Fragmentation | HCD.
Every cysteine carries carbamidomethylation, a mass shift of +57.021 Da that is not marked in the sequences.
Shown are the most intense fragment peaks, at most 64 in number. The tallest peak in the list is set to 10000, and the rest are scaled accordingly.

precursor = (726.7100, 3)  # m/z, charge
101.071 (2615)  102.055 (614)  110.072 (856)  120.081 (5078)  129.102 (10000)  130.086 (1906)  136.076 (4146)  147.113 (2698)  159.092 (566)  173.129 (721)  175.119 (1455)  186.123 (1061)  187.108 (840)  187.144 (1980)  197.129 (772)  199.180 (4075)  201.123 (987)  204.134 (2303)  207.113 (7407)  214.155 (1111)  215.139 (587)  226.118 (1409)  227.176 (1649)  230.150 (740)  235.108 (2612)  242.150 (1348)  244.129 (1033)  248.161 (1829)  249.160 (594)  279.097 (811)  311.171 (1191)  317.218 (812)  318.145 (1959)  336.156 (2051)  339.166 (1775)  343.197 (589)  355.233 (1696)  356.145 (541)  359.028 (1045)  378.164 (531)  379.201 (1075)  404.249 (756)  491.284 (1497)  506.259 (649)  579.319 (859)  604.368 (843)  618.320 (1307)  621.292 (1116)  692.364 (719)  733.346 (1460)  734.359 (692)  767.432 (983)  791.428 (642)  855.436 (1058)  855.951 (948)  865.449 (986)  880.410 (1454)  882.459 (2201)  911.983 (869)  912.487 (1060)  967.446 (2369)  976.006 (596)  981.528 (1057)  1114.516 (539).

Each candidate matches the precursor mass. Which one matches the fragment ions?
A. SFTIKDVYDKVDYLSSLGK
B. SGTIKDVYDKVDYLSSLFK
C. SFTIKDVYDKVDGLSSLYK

Answer: A
Matched fragment ions of the b and y series: 14 for A, 2 for B and 9 for C.

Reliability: very likely
Annotation: imm. F = 120.081, y1-H2O = 129.102, y1-NH3 = 130.086, imm. Y = 136.076, y1 = 147.113, internal LS-CO = 173.129, y2-H2O = 186.123, y2-NH3 = 187.108, internal TI-CO = 187.144, internal TI-H2O = 197.129, internal LS = 201.123, y2 = 204.134, a2 = 207.113, internal TI = 215.139, b2 = 235.108, internal KD = 244.129, internal YD = 279.097, y3 = 317.218, b3-H2O = 318.145, b3 = 336.156, internal KDV = 343.197, internal DVY = 378.164, y4 = 404.249, y5 = 491.284, internal KDVY = 506.259, y6 = 604.368, b6 = 692.364, y7 = 767.432, b7 = 791.428, y15^2+ = 865.449, y8 = 882.459, y9 = 981.528